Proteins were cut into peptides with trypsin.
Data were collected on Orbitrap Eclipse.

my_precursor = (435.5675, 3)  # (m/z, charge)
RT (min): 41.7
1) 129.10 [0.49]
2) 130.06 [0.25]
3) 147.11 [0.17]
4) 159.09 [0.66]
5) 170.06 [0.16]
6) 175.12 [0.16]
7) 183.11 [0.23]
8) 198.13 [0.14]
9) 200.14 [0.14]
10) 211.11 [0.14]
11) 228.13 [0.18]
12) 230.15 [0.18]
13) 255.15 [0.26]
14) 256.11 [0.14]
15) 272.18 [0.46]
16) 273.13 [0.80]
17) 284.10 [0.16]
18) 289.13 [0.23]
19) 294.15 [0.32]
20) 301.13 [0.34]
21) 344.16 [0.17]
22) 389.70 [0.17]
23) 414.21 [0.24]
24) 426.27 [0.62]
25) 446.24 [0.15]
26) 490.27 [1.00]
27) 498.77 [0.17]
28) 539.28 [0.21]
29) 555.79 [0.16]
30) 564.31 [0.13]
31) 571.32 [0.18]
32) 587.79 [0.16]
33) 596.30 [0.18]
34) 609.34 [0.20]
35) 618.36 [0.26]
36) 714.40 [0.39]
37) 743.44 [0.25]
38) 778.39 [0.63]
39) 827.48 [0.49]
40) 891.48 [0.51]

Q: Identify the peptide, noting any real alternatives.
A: INWLC[Carbamidomethyl]KPVM[Oxidation]K
Confidence: 99%
Alternative assignments: none in contention

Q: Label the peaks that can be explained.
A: 147.11 is y1, 294.15 is y2, 490.27 is y4, 618.36 is y5, 778.39 is y6, 389.70 is y6²⁺, 891.48 is y7, 446.24 is y7²⁺, 539.28 is y8²⁺, 596.30 is y9²⁺, 228.13 is b2, 414.21 is b3, 129.10 is y1-H2O, 230.15 is y2-CH4SO, 426.27 is y4-CH4SO, 714.40 is y6-CH4SO, 827.48 is y7-CH4SO, 564.31 is y9-CH4SO²⁺, 587.79 is y9-NH3²⁺, 211.11 is b2-NH3, 200.14 is a2, 273.13 is internal NW-CO, 289.13 is internal C[Carbamidomethyl]K, 301.13 is internal NW, 344.16 is internal PVM[Oxidation], 159.09 is Imm-W

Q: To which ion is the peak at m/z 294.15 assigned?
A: It is y2 at m/z 294.15: the last 2 residues (MK), charge 1+.

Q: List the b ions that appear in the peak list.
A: b2 and b3.

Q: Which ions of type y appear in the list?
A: y1, y2, y4, y5, y6, y7, y8 and y9.

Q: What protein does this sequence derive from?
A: Ribosomal protein L15 (RPL15, A0A125YX57), residues 149 to 158.